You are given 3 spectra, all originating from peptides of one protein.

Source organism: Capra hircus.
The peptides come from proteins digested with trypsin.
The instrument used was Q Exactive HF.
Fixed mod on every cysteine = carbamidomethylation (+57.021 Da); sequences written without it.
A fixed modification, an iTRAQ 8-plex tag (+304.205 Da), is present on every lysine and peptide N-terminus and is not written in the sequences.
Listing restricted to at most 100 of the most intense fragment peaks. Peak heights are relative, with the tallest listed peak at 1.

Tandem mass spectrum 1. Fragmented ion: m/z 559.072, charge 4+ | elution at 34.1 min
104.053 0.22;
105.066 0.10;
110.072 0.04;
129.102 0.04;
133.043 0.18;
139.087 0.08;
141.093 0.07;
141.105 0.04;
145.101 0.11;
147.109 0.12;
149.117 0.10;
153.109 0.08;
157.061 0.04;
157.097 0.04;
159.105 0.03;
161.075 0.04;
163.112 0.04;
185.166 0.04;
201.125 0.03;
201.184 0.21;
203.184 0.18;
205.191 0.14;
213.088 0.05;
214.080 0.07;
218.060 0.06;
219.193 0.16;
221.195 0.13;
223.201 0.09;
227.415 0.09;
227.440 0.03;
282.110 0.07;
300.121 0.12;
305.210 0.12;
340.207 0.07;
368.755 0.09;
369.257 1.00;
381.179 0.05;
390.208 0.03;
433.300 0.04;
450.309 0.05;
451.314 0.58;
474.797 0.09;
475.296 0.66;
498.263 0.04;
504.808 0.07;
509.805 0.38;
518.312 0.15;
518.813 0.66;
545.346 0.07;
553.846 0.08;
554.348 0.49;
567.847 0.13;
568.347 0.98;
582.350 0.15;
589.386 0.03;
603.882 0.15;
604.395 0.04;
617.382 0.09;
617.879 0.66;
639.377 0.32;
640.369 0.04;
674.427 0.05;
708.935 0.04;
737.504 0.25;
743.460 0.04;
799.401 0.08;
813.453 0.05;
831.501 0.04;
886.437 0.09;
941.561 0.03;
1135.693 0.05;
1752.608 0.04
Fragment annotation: 104.053 imm M | 133.043 imm C(cam) | 305.210 cleaved tag | 369.257 b_1(2+) | 451.314 y_1 | 475.296 b_3(2+) | 509.805 b_4-H2O(2+) | 518.813 b_4(2+) | 568.347 b_5(2+) | 582.350 y_2 | 617.879 b_6(2+) | 639.377 y_3 | 674.427 b_7(2+) | 708.935 b_8-H2O(2+) | 737.504 b_1 | 799.401 y_4 | 886.437 y_5 | 1135.693 b_5
Sequences that fit: {"KPDSVVISCGMK": "secure, 99%"}

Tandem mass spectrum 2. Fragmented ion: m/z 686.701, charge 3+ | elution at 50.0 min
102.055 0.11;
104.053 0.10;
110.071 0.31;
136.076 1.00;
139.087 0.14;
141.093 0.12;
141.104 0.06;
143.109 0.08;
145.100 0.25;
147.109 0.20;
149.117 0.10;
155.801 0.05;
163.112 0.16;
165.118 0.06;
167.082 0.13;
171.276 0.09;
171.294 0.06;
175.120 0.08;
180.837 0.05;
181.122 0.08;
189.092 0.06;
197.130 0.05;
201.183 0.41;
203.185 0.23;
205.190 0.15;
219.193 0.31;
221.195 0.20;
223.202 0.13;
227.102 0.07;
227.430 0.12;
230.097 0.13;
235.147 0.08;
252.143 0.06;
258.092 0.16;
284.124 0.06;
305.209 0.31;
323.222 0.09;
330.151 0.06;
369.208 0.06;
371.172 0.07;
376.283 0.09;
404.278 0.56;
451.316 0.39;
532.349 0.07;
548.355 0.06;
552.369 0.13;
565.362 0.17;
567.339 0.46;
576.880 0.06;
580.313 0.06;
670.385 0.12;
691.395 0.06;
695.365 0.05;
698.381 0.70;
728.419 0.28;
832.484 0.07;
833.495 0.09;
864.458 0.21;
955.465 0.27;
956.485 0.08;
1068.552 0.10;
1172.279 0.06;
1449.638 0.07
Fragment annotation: 104.053 imm M | 136.076 imm Y | 305.209 cleaved tag | 371.172 internal-PCL | 376.283 a_1 | 404.278 b_1 | 451.316 y_1 | 565.362 y_2 | 567.339 b_2 | 670.385 a_3 | 698.381 b_3 | 728.419 y_3 | 955.465 b_5 | 1068.552 b_6
Sequences that fit: {"VYMPCLYVYNK": "secure, 99%"}

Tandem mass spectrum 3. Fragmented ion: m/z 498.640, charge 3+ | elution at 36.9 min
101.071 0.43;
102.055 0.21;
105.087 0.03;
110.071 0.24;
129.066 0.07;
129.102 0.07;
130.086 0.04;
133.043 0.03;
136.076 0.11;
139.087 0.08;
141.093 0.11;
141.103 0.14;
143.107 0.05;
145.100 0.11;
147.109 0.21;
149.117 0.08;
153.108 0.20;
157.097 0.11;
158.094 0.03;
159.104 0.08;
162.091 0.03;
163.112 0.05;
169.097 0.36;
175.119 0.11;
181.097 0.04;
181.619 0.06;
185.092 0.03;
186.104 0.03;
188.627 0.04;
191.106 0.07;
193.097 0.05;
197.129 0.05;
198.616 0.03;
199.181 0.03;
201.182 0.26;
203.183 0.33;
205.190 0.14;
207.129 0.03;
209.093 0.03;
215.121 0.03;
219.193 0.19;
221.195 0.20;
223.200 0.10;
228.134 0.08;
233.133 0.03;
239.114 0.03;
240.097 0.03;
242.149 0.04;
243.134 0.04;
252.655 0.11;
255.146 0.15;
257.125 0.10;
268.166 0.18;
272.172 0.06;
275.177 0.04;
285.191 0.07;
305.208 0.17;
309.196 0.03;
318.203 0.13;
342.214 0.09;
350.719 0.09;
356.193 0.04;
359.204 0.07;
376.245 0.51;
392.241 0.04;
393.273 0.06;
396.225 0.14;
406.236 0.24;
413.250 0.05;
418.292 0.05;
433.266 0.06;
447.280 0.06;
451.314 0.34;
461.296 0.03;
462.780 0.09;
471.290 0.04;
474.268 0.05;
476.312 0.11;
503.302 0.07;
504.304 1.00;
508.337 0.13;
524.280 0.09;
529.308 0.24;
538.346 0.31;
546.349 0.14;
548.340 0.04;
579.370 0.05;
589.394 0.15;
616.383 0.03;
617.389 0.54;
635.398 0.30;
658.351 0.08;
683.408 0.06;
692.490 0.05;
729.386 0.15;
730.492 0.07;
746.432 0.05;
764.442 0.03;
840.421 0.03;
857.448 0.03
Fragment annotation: 101.071 imm Q | 102.055 imm E | 305.208 cleaved tag | 309.196 y_3-H2O(2+) | 318.203 y_3(2+) | 376.245 b_1 | 451.314 y_1 | 476.312 a_2 | 504.304 b_2 | 538.346 y_2 | 589.394 a_3 | 617.389 b_3 | 635.398 y_3 | 746.432 y_4-H2O | 764.442 y_4
Sequences that fit: {"AQLLEPSK": "secure, 99%"}

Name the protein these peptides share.
Developmentally regulated GTP binding protein 2 (DRG2, A0A8C2RDY0).

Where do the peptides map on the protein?
AQLLEPSK (39-46), VYMPCLYVYNK (237-247), KPDSVVISCGMK (262-273).

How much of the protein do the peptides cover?
31 of 464 residues; coverage 7%.